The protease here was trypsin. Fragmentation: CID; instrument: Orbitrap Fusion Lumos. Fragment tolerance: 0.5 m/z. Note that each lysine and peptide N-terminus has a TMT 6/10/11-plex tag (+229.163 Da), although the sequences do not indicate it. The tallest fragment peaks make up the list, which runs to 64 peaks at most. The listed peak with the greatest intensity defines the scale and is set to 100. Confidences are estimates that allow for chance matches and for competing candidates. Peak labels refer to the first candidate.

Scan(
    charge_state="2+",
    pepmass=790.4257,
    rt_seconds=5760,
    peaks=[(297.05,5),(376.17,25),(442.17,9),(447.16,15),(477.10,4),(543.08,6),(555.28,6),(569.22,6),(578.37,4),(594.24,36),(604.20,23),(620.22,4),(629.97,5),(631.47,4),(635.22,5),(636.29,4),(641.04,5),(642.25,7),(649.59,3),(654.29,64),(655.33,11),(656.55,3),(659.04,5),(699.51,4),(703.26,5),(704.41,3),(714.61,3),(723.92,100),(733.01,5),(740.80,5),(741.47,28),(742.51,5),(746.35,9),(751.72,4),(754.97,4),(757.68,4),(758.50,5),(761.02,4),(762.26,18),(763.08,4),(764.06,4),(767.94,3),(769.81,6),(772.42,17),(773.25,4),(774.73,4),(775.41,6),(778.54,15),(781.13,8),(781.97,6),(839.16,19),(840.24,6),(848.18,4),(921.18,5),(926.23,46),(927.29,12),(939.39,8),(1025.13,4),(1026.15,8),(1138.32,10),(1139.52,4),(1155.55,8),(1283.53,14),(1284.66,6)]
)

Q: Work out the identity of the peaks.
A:
ion	m/z
b4	654.29
y8	926.23
b5	741.47
y7	839.16
b10	1283.53
y8+i	927.29
b4+i	655.33
y10	1138.32
b2	442.17
parent-18^2	781.13
b9	1155.55
b7	939.39
b3	555.28
y7+i	840.24
b10+i	1284.66
y2	297.05
b5+i	742.51
y5	641.04

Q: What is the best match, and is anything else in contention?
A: LVLVSPTSEQYD
Posterior probability: 0.99

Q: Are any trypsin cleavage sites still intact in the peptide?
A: None were missed.

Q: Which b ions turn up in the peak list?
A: b2, b3, b4, b5, b7, b9 and b10.

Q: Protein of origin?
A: GTP-binding protein 1 (GTPBP1, O00178), residues 65 to 76.

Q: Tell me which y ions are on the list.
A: y2, y5, y7, y8 and y10.